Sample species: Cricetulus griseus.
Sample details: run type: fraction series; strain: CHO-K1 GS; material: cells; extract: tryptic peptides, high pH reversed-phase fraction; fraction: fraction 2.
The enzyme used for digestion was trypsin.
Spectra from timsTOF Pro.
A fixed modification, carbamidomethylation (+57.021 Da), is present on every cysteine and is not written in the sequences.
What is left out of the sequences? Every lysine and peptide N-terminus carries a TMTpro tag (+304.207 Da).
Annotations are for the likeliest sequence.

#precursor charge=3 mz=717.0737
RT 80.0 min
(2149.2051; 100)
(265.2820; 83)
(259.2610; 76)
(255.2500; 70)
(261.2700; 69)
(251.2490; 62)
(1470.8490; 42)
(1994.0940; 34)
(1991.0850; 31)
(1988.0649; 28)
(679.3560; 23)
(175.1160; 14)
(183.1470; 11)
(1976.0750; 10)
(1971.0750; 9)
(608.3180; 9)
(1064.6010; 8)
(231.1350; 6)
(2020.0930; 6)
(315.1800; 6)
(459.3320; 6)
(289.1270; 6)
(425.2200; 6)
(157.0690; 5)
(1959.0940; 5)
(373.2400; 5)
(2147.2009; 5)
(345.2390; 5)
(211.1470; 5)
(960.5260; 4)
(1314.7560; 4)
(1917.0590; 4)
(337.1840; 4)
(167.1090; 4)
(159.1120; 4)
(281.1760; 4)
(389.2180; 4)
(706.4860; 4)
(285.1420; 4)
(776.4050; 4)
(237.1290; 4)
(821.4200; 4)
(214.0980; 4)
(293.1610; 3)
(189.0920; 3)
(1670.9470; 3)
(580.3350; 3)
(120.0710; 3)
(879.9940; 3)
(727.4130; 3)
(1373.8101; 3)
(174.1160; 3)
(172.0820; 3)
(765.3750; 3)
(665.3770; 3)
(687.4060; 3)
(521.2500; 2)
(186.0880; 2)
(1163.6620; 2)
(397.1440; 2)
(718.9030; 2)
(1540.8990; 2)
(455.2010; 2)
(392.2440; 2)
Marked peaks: 175.12 = y1+ | 706.49 = y3+ | 1064.60 = y6+ | 1163.66 = y7+ | 1373.81 = y9+ | 687.41 = y9++ | 1470.85 = y10+ | 1670.95 = y12+ | 392.24 = b1+ | 608.32 = b3+ | 679.36 = b4+ | 776.41 = b5+ | 345.24 = y3-NH3++ | 727.41 = y10-NH3++ | 2149.21 = p+
Leading candidate: SSEAPPLVNEDVKR
Probability: 0.90
Close rivals: nothing close
Monoisotopic mass: 2148.2036 Da
Cleavages seen: 9 of 13
Protein: Dolichyl-diphosphooligosaccharide--protein glycosyltransferase subunit 1 (Rpn1, G3HID0)
Residues: 27-40
Species: Cricetulus griseus
Precursor neutral mass: 2148.199 Da
Peptide ends: one end was not made by the enzyme